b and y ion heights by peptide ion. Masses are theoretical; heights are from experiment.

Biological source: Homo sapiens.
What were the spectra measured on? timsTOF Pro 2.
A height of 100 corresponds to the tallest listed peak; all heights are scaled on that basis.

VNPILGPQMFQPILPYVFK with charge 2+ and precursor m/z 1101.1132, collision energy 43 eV
537.340 (100) b5+
424.255 (80) b4+
1382.754 (53) y11+
594.361 (48) b6+
976.587 (48) y8+
1251.714 (47) y10+
691.414 (45) b7+
1435.777 (43) b13+
1097.581 (39) b10+
653.366 (37) y5+
1548.861 (37) b14+
1664.887 (25) y14+
950.513 (11) b9+
766.450 (8) y6+

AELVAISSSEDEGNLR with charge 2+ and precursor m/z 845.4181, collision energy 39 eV
314.171 (100) b3+
484.277 (65) b5+
402.246 (62) y3+
1093.476 (61) y10+
413.239 (29) b4+
1277.597 (28) y12+
1376.665 (27) y13+
1006.444 (20) y9+
1102.526 (18) b11+
832.380 (14) y7+
1206.560 (11) y11+
597.361 (11) b6+
919.412 (5) y8+

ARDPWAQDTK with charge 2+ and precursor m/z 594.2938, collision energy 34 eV
343.172 (100) b3+
845.415 (81) y7+
248.160 (65) y2+
1041.475 (62) b9+
697.342 (42) b6+
626.305 (41) b5+
825.400 (38) b7+
562.283 (32) y5+
960.442 (26) y8+
940.427 (17) b8+

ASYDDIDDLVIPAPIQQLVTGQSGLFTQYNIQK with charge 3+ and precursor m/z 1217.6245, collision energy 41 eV
275.171 (100) y2+
1216.153 (89) y22++
780.305 (79) b7+
1132.108 (75) y20++
665.278 (61) b6+
502.298 (52) y4+
1220.568 (51) b11+
1272.695 (50) y23++
793.420 (50) y6+
894.468 (47) y7+
1107.484 (42) b10+
792.904 (41) y14++
1008.416 (22) b9+
1322.229 (21) y24++

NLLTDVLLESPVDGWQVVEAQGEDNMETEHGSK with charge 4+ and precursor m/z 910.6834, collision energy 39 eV
341.218 (100) b3+
930.407 (82) y17++
1098.604 (76) b10+
994.437 (74) y18++
1173.501 (70) y21++
1315.077 (64) y24++
1271.561 (54) y23++
880.873 (50) y16++
1223.035 (50) y22++
428.225 (48) y4+
656.361 (48) b6+
831.339 (48) y15++
1087.476 (48) y19++
1115.987 (47) y20++
658.315 (46) y6+
769.445 (41) b7+
787.358 (35) y7+
557.293 (30) b5+
1011.572 (24) b9+
1379.599 (15) y25++
1147.468 (10) y10+

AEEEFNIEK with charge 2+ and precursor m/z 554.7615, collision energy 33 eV
720.284 (100) b6+
389.239 (96) y3+
650.351 (83) y5+
908.436 (66) y7+
779.393 (29) y6+
503.282 (11) y4+

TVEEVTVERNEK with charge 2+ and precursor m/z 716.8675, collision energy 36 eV
1232.612 (100) y10+
546.299 (92) y4+
1286.622 (87) b11+
459.209 (80) b4+
330.166 (69) b3+
875.458 (52) y7+
1043.537 (50) b9+
675.342 (49) y5+
774.410 (49) y6+
1103.569 (49) y9+
974.527 (42) y8+
558.277 (26) b5+

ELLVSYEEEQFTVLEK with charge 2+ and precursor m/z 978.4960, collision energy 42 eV
1122.568 (100) y9+
356.218 (89) b3+
455.286 (81) b4+
389.239 (69) y3+
542.318 (52) b5+
834.424 (52) b7+
736.424 (44) y6+
1251.610 (43) y10+
864.483 (42) y7+
993.525 (40) y8+
488.308 (35) y4+
589.356 (35) y5+
705.382 (30) b6+
963.467 (25) b8+
1501.706 (21) y12+
1600.774 (20) y13+
1414.674 (8) y11+

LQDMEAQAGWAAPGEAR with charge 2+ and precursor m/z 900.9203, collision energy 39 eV
529.273 (100) y5+
688.297 (100) b6+
985.485 (91) y10+
600.310 (89) y6+
671.347 (85) y7+
914.448 (77) y9+
816.356 (60) b7+
1184.581 (29) y12+

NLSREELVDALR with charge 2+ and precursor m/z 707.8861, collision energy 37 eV
315.166 (100) b3+
359.240 (98) y3+
573.336 (98) y5+
815.462 (95) y7+
474.267 (84) y4+
941.505 (79) b8+
842.437 (57) b7+
1240.653 (41) b11+
729.353 (21) b6+
471.267 (14) b4+
686.420 (14) y6+
1056.532 (14) b9+